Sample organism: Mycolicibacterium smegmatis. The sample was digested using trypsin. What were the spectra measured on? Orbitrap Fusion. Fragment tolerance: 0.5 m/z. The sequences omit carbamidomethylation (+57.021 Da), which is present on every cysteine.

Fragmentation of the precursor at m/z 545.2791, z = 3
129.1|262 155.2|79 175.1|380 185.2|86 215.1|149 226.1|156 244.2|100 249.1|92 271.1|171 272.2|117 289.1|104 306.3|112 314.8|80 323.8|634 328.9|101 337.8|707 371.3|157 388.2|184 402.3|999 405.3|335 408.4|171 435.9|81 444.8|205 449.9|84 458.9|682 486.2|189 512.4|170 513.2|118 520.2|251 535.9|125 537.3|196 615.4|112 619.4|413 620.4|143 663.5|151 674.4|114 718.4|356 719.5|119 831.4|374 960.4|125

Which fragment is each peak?
175.1 [y1 +R]; 405.3 [y3 +VM]; 619.4 [y5 +VD]; 718.4 [y6 +V]; 831.4 [y7 +L]; 960.4 [y8 +E]; 271.1 [b2 +NR]; 408.4 [b3 +H]; 537.3 [b4 +E]; 674.4 [b5 +H]; 337.8 [b5 2+]; 402.3 [b6 2+ +E]; 458.9 [b7 2+ +L]; 615.4 [b10 2+ +VVD]; 289.1 [y2-NH3]; 388.2 [y3-NH3]; 306.3 [y2 or b7 3+]; 520.2 [y4 or b4-NH3]; 620.4 [y5 iso1]; 719.5 [y6 iso1]

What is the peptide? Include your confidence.
NRHEHELVVDVMR, 99%